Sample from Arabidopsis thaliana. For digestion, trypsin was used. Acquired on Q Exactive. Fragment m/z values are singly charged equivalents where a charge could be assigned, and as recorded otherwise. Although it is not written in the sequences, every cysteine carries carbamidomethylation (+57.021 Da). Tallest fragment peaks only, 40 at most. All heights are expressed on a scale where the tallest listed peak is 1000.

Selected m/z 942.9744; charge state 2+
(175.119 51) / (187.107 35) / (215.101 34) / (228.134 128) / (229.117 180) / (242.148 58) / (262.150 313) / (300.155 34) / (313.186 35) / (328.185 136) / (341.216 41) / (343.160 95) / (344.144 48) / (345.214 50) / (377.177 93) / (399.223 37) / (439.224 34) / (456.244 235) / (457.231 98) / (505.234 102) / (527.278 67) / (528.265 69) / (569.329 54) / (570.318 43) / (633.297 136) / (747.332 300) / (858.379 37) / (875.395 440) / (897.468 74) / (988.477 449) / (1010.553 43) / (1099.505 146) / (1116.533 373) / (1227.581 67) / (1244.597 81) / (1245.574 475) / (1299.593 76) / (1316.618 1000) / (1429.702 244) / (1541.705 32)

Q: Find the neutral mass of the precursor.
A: With 1.00728 as the proton mass, (m/z − 1.00728) × 2 = 1883.934 Da.

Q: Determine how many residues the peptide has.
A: Residue count: 16.

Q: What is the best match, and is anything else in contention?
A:
1. IDVQLAQ[Deamidated]QLQNQQDSR 98%

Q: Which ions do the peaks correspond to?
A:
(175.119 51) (y(1)) / (187.107 35) (DV-CO internal) / (215.101 34) (DV internal) / (228.134 128) (VQ internal) / (229.117 180) (b(2)) / (242.148 58) (QL internal) / (262.150 313) (y(2)) / (300.155 34) (?) / (313.186 35) (QLA internal) / (328.185 136) (b(3)) / (341.216 41) (VQL internal) / (343.160 95) (DVQ internal) / (344.144 48) (?) / (345.214 50) (?) / (377.177 93) (y(3)) / (399.223 37) (?) / (439.224 34) (b(4)-NH3) / (456.244 235) (b(4)) / (457.231 98) (?) / (505.234 102) (y(4)) / (527.278 67) (?) / (528.265 69) (?) / (569.329 54) (b(5)) / (570.318 43) (?) / (633.297 136) (y(5)) / (747.332 300) (y(6)) / (858.379 37) (y(7)-NH3) / (875.395 440) (y(7)) / (897.468 74) (b(8)) / (988.477 449) (y(8)) / (1010.553 43) (b(9)) / (1099.505 146) (y(9)-NH3) / (1116.533 373) (y(9)) / (1227.581 67) (y(10)-H2O) / (1244.597 81) (?) / (1245.574 475) (y(10)) / (1299.593 76) (y(11)-NH3) / (1316.618 1000) (y(11)) / (1429.702 244) (y(12)) / (1541.705 32) (?)

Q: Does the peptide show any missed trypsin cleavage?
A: It has none.

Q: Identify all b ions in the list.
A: b2, b3, b4, b5, b8 and b9.